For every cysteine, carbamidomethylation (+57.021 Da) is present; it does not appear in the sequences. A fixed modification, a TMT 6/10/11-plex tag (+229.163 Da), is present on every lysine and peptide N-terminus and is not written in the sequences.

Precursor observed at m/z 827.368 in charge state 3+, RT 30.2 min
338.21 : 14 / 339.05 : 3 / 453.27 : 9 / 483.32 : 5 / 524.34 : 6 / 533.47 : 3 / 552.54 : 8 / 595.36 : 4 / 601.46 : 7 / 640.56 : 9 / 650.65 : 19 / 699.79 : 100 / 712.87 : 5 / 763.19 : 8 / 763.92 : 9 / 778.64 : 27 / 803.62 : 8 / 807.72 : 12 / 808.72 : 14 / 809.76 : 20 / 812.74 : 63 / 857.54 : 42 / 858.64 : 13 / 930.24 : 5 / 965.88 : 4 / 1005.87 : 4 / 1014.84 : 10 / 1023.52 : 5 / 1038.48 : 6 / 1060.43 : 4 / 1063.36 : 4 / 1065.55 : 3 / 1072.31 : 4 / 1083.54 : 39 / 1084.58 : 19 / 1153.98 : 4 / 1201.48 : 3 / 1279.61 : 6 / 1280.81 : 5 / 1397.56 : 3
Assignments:
m/z 338.21: y2
m/z 453.27: y3
m/z 524.34: y4
m/z 595.36: y5
m/z 1038.48: y8
m/z 1201.48: y9
m/z 601.46: y9²⁺
m/z 1397.56: y11
m/z 763.92: y12²⁺
m/z 812.74: y13²⁺
m/z 483.32: b3
m/z 857.54: b7
m/z 1083.54: b9
m/z 1279.61: b11
m/z 640.56: b11²⁺
m/z 1014.84: b17²⁺
m/z 803.62: y13-H2O²⁺
m/z 1065.55: b9-H2O
m/z 712.87: b12-H2O²⁺
m/z 930.24: b16-H3PO4²⁺
m/z 650.65: y10²⁺ or y11-H3PO4²⁺
m/z 858.64: b7 13C
m/z 1084.58: b9 13C
Call: GPVSGTEPEPVYS[Phospho]M[Oxidation]EAADYR
How sure: very likely, 95%
Modified residues: phosphorylation on S13 and oxidation on M14
Elemental formula: C101[13C]4H160N24[15N]O40PS
Theoretical neutral mass: 2479.0817 Da
Bonds covered: 10 of 19
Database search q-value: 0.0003
Neutral mass: 2479.082 Da

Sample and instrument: The sample comes from Homo sapiens. Sample details: strain: ALL-5 primary acute lymphoblastic leukemia cells; material: cells (G1 phase, elutriated); health: acute lymphoblastic leukemia; medium: Iscove's Modified Dulbecco's Medium with supplements; extract: phosphopeptide enriched (TiO2 and Fe-NTA). Enzyme: trypsin. Mass spectrometer used: Orbitrap Fusion Lumos. Fragment m/z values are accurate only to about 0.5.